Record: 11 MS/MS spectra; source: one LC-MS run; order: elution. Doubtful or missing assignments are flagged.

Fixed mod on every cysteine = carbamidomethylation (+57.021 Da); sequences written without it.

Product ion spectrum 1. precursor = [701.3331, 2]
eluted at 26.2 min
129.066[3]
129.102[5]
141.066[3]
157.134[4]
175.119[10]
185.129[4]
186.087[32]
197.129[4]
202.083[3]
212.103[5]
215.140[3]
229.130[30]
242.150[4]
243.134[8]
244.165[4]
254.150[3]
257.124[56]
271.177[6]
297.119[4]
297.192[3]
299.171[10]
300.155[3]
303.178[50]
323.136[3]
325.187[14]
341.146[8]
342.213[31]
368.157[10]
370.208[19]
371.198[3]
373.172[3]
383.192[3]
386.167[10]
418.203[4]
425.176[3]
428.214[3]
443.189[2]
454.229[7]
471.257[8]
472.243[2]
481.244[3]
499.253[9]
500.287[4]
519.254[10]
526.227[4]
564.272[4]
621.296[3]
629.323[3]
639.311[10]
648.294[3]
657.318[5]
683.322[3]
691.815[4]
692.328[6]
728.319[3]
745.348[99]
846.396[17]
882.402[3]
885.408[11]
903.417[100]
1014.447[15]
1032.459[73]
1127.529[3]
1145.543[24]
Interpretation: no confident match
Measured neutral mass: 1400.652 Da

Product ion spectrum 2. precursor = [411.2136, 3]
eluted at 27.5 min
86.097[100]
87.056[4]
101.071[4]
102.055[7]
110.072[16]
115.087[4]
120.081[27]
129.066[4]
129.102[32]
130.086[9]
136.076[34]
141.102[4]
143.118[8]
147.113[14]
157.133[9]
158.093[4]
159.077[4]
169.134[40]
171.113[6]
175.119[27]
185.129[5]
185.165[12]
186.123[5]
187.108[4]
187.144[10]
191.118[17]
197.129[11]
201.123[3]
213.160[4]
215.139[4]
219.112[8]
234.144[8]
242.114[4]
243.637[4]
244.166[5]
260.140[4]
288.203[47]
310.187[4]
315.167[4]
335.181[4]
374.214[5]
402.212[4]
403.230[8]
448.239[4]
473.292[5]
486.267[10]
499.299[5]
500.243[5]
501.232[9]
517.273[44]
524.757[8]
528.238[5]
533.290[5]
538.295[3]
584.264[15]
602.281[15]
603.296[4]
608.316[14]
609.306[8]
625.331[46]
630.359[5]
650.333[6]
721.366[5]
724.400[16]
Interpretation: KADGETINDLR
Assignment confidence: high, 99%
Modifications: none
Matched intensity: 38%
Measured neutral mass: 1230.619 Da
Assigned peaks:
175.119 → y1
288.203 → y2
403.230 → y3
517.273 → y4
630.359 → y5
315.167 → b3
501.232 → b5
602.281 → b6
158.093 → y1-NH3
500.243 → y4-NH3
242.114 → b5-H2O++
584.264 → b6-H2O
86.097 → imm(L/I)
87.056 → imm(N)
102.055 → imm(E)

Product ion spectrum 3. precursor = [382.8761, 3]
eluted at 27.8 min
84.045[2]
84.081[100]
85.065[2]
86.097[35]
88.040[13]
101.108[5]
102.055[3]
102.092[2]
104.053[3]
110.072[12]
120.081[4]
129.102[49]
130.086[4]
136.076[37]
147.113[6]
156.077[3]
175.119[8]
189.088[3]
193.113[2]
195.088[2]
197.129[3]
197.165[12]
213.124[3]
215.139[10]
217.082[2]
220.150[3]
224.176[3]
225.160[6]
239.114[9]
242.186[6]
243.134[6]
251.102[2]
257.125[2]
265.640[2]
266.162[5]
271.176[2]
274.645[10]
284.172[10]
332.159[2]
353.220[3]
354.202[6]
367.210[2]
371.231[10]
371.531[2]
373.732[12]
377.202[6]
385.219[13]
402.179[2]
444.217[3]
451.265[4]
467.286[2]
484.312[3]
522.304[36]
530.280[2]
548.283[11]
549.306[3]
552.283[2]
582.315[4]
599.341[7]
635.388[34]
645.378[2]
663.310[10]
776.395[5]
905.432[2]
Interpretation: KLEIDYTHK
Assignment confidence: high, 99%
Modifications: none
Matched intensity: 69%
Measured neutral mass: 1145.606 Da
Assigned peaks:
147.113 → y1
284.172 → y2
385.219 → y3
193.113 → y3++
548.283 → y4
274.645 → y4++
663.310 → y5
332.159 → y5++
776.395 → y6
905.432 → y7
242.186 → b2
371.231 → b3
484.312 → b4
599.341 → b5
129.102 → y1-H2O
130.086 → y1-NH3
266.162 → y2-H2O
367.210 → y3-H2O
265.640 → y4-H2O++
444.217 → y7-H2O++
224.176 → b2-H2O
225.160 → b2-NH3
353.220 → b3-H2O
354.202 → b3-NH3
467.286 → b4-NH3
582.315 → b5-NH3
101.108 → a1
377.202 → parent-NH3+++
402.179 → internal YTH
84.045 → imm(E-H2O)
84.081 → imm(K-NH3)
86.097 → imm(L/I)
88.040 → imm(D)
102.055 → imm(E)
110.072 → imm(H)
136.076 → imm(Y)

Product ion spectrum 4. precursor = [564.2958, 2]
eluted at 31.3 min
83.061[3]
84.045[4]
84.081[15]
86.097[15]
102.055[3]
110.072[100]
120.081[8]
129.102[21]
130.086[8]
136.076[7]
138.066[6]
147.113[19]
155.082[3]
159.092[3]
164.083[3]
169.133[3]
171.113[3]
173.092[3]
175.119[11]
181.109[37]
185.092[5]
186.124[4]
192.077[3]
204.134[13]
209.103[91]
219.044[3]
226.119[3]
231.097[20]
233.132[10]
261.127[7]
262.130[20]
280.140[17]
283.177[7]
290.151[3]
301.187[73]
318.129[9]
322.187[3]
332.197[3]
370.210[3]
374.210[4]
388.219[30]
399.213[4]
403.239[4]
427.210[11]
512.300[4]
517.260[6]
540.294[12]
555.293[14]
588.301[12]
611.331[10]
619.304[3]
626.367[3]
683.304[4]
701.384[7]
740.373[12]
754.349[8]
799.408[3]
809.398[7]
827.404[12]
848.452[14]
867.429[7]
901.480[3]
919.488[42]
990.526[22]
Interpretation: HAAFLAESPGK
Assignment confidence: high, 99%
Modifications: none
Matched intensity: 84%
Measured neutral mass: 1126.577 Da
Assigned peaks:
147.113 → y1
204.134 → y2
301.187 → y3
388.219 → y4
517.260 → y5
588.301 → y6
701.384 → y7
848.452 → y8
919.488 → y9
990.526 → y10
209.103 → b2
280.140 → b3
427.210 → b4
540.294 → b5
611.331 → b6
740.373 → b7
827.404 → b8
129.102 → y1-H2O
130.086 → y1-NH3
186.124 → y2-H2O
283.177 → y3-H2O
370.210 → y4-H2O
901.480 → y9-H2O
262.130 → b3-H2O
809.398 → b8-H2O
181.109 → a2
399.213 → a4
512.300 → a5
799.408 → a8
555.293 → parent-H2O++
155.082 → internal PG
185.092 → internal SP
290.151 → internal AAF
332.197 → internal AFL
84.045 → imm(E-H2O)
84.081 → imm(K-NH3)
86.097 → imm(L/I)
102.055 → imm(E)
110.072 → imm(H)
120.081 → imm(F)

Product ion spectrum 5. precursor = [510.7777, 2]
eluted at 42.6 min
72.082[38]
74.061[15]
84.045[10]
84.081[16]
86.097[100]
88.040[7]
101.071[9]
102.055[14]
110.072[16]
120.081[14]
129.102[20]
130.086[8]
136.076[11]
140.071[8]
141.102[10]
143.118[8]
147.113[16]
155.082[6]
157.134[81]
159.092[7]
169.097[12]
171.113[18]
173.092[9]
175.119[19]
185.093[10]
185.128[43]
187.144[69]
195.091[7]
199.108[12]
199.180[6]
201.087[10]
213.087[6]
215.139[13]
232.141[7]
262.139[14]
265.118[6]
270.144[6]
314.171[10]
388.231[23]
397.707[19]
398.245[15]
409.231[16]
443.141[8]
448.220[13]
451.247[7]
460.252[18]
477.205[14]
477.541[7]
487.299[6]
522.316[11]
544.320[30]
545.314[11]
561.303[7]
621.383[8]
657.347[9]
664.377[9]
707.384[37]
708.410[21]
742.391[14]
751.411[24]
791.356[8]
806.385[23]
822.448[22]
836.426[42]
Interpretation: AIEYGVGVGR
Assignment confidence: high, 99%
Modifications: none
Matched intensity: 43%
Measured neutral mass: 1019.541 Da
Assigned peaks:
175.119 → y1
232.141 → y2
388.231 → y4
487.299 → y5
544.320 → y6
707.384 → y7
836.426 → y8
185.128 → b2
314.171 → b3
157.134 → a2
72.082 → imm(V)
84.045 → imm(E-H2O)
86.097 → imm(L/I)
102.055 → imm(E)
136.076 → imm(Y)

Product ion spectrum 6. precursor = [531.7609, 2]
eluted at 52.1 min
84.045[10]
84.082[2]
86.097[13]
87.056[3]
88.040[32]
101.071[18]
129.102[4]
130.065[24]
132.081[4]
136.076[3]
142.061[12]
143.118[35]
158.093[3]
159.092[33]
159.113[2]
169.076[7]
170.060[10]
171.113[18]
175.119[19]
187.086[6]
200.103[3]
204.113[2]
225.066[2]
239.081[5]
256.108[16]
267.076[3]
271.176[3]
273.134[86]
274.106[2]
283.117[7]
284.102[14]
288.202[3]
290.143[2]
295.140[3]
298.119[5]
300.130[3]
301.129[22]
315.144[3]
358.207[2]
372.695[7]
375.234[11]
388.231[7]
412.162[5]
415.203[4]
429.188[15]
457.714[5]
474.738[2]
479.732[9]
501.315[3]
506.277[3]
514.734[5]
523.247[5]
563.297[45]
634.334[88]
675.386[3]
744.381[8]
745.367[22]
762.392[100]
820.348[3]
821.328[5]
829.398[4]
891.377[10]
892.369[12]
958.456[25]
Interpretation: NWQAGMSLR
Assignment confidence: high, 99%
Modifications: none
Matched intensity: 65%
Measured neutral mass: 1061.507 Da
Assigned peaks:
175.119 → y1
288.202 → y2
375.234 → y3
506.277 → y4
563.297 → y5
634.334 → y6
762.392 → y7
474.738 → y8++
301.129 → b2
429.188 → b3
158.093 → y1-NH3
271.176 → y2-NH3
358.207 → y3-NH3
744.381 → y7-H2O
745.367 → y7-NH3
372.695 → y7-H2O++
283.117 → b2-H2O
284.102 → b2-NH3
412.162 → b3-NH3
87.056 → a1
273.134 → a2
523.247 → parent-NH3++
200.103 → internal QA
315.144 → internal WQ
84.045 → imm(Q-NH3)
86.097 → imm(L/I)
101.071 → imm(Q)
159.092 → imm(W)

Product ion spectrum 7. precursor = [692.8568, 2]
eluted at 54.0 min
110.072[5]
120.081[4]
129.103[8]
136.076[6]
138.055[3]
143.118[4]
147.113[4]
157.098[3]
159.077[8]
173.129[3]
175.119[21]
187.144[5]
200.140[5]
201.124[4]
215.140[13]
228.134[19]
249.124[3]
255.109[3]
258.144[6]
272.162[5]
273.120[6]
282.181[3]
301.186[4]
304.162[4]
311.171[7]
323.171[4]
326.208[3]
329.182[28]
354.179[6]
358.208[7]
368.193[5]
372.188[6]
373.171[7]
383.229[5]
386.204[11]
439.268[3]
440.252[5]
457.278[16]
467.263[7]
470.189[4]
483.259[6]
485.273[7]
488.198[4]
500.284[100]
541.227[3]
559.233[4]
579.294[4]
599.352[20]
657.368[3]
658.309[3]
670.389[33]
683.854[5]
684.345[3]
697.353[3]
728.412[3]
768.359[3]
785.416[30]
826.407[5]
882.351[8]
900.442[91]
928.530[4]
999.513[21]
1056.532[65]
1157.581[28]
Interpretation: unknown
Measured neutral mass: 1383.699 Da

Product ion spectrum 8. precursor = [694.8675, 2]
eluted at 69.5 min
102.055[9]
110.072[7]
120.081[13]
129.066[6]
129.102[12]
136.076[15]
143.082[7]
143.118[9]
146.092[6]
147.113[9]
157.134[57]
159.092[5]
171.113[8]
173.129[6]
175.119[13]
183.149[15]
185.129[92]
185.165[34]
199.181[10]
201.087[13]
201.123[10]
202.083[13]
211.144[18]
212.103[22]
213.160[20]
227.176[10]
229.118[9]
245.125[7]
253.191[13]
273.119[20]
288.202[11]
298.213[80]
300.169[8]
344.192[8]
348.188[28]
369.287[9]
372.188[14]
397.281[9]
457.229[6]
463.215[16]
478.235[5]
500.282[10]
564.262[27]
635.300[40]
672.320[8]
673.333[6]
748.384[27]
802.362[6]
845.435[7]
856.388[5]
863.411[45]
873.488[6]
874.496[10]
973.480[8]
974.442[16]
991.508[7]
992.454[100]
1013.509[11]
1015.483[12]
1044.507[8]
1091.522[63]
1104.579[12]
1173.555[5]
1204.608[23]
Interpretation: ALLVEDLATDGGSK
Assignment confidence: high, 99%
Modifications: none
Matched intensity: 68%
Measured neutral mass: 1387.720 Da
Assigned peaks:
147.113 → y1
348.188 → y4
463.215 → y5
564.262 → y6
635.300 → y7
748.384 → y8
863.411 → y9
992.454 → y10
1091.522 → y11
1204.608 → y12
185.129 → b2
298.213 → b3
397.281 → b4
129.102 → y1-H2O
974.442 → y10-H2O
157.134 → a2
369.287 → a4
185.165 → internal LV-CO
199.181 → internal LL-CO
201.123 → internal VE-CO
202.083 → internal GGS
213.160 → internal LV
227.176 → internal LL
229.118 → internal VE
457.229 → internal LVED
102.055 → imm(E)

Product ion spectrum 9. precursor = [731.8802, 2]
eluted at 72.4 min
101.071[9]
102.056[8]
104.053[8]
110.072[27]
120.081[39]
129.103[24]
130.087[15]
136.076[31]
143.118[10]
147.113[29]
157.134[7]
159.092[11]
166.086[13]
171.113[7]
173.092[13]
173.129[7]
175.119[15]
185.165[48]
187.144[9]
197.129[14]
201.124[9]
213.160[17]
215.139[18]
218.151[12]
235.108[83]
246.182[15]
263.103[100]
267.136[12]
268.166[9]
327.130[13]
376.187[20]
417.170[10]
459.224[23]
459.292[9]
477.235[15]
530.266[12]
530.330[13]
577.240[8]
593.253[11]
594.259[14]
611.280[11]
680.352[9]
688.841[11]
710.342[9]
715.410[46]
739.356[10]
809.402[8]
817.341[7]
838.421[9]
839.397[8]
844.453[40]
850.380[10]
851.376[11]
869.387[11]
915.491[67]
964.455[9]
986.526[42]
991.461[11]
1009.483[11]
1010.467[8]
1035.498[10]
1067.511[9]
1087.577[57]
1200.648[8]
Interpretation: DFLTAAEGQANVVK
Assignment confidence: high, 99%
Modifications: none
Matched intensity: 61%
Measured neutral mass: 1461.746 Da
Assigned peaks:
147.113 → y1
246.182 → y2
459.292 → y4
530.330 → y5
715.410 → y7
844.453 → y8
915.491 → y9
986.526 → y10
1087.577 → y11
1200.648 → y12
263.103 → b2
376.187 → b3
477.235 → b4
129.103 → y1-H2O
130.087 → y1-NH3
459.224 → b4-H2O
530.266 → b5-H2O
235.108 → a2
173.092 → internal TA
187.144 → internal LT-CO
197.129 → internal LT-H2O
215.139 → internal LT
101.071 → imm(Q)
102.056 → imm(E)
120.081 → imm(F)

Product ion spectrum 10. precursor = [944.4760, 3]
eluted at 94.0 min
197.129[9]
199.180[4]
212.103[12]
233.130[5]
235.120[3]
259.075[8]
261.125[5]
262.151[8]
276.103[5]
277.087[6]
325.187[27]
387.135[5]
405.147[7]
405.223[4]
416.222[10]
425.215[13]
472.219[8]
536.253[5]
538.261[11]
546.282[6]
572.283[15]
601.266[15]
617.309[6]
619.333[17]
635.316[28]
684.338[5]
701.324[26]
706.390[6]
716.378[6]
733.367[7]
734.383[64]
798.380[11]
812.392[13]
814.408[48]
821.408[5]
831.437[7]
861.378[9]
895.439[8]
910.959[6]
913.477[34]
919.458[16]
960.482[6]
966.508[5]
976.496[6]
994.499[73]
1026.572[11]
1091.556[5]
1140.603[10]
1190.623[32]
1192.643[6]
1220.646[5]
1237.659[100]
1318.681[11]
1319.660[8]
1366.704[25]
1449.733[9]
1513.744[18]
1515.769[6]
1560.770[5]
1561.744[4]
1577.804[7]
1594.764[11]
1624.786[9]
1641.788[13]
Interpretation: VPHATEVPYPVQM(+15.99)EPNLVIEFYSR
Assignment confidence: high, 99%
Modifications: oxidation on M13
Matched intensity: 90%
Measured neutral mass: 2830.406 Da
Assigned peaks:
262.151 → y2
425.215 → y3
572.283 → y4
701.324 → y5
814.408 → y6
913.477 → y7
1026.572 → y8
1140.603 → y9
1237.659 → y10
619.333 → y10++
1366.704 → y11
1513.744 → y12
1641.788 → y13
821.408 → y13++
919.458 → y15++
197.129 → b2
405.223 → b4
635.316 → b6
734.383 → b7
831.437 → b8
416.222 → b8++
994.499 → b9
1091.556 → b10
546.282 → b10++
1190.623 → b11
1318.681 → b12
733.367 → b13++
1594.764 → b14
1220.646 → y10-NH3
1449.733 → y12-CH4SO
1577.804 → y13-CH4SO
1624.786 → y13-NH3
812.392 → y13-H2O++
910.959 → y15-NH3++
617.309 → b6-H2O
716.378 → b7-H2O
976.496 → b9-H2O
706.390 → a7
966.508 → a9
212.103 → internal PN
233.130 → internal PY-CO
235.120 → internal PH
259.075 → internal M(+15.99)E-H2O
261.125 → internal PY
276.103 → internal QM(+15.99)
277.087 → internal M(+15.99)E
325.187 → internal PVQ
387.135 → internal QM(+15.99)E-H2O
405.147 → internal QM(+15.99)E
472.219 → internal PVQM(+15.99)
601.266 → internal PVQM(+15.99)E

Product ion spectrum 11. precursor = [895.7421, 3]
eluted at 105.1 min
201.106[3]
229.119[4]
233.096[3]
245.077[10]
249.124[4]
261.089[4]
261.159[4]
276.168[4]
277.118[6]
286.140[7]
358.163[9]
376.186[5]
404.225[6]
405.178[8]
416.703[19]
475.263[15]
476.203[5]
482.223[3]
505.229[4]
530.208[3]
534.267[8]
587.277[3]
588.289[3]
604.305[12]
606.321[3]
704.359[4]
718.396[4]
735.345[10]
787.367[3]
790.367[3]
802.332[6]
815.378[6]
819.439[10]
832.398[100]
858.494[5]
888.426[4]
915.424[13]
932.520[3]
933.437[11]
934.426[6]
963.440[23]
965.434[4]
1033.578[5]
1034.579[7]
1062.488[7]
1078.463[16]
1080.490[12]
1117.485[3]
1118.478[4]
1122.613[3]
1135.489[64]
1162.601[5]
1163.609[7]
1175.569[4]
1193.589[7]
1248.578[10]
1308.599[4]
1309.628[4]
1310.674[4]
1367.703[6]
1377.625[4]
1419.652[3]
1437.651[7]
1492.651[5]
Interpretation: FEQAEGGTLFLDEIGDMPMEAQTR
Assignment confidence: high, 99%
Modifications: none
Matched intensity: 79%
Measured neutral mass: 2684.204 Da
Assigned peaks:
276.168 → y2
404.225 → y3
475.263 → y4
604.305 → y5
735.345 → y6
832.398 → y7
416.703 → y7++
963.440 → y8
482.223 → y8++
1078.463 → y9
1135.489 → y10
1248.578 → y11
1377.625 → y12
1492.651 → y13
277.118 → b2
405.178 → b3
933.437 → b9
1080.490 → b10
1193.589 → b11
1308.599 → b12
1437.651 → b13
587.277 → y5-NH3
815.378 → y7-NH3
1117.485 → y10-H2O
802.332 → b8-H2O
915.424 → b9-H2O
1062.488 → b10-H2O
1175.569 → b11-H2O
1419.652 → b13-H2O
249.124 → a2
229.119 → internal LD
233.096 → internal ME-CO
245.077 → internal DE
261.089 → internal ME
261.159 → internal LF
286.140 → internal IGD
358.163 → internal LDE
376.186 → internal FLD
505.229 → internal FLDE

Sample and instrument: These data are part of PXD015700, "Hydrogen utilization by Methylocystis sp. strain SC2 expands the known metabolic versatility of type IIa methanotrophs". Origin (species): Methylocystis hydrogenophila. The peptides result from digestion with trypsin. Instrument = Q Exactive.